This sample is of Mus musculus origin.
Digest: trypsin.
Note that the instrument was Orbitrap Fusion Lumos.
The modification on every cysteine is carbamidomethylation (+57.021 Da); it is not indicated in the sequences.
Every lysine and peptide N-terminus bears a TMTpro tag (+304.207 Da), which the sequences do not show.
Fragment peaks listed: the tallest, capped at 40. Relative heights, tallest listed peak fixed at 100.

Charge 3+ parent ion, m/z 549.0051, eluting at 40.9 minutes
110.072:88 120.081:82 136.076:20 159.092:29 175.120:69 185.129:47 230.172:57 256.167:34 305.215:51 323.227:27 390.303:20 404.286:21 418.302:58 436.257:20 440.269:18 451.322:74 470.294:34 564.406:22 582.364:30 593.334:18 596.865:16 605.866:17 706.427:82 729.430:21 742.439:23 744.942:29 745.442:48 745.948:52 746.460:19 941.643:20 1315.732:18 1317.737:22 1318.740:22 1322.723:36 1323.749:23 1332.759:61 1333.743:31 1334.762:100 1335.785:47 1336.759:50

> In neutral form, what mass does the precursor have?
A neutral mass of 1643.993 Da follows from (m/z − 1.00728) × 3.

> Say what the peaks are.
175.120: y1 +R; 593.334: y5; 706.427: y6 +I; 470.294: b3++ +SKD; 605.866: b6++ +IAS; 596.865: b6-H2O++; 120.081: F immonium; 305.215: intact tag

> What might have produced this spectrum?
SKDIASLFR
Confidence: 0.99

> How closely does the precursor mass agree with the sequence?
Calculated m/z: 549.0025; error: +4.8 ppm.

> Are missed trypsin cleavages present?
Cleavage did not occur after K2; the total is 1.

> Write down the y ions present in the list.
y1, y5 and y6.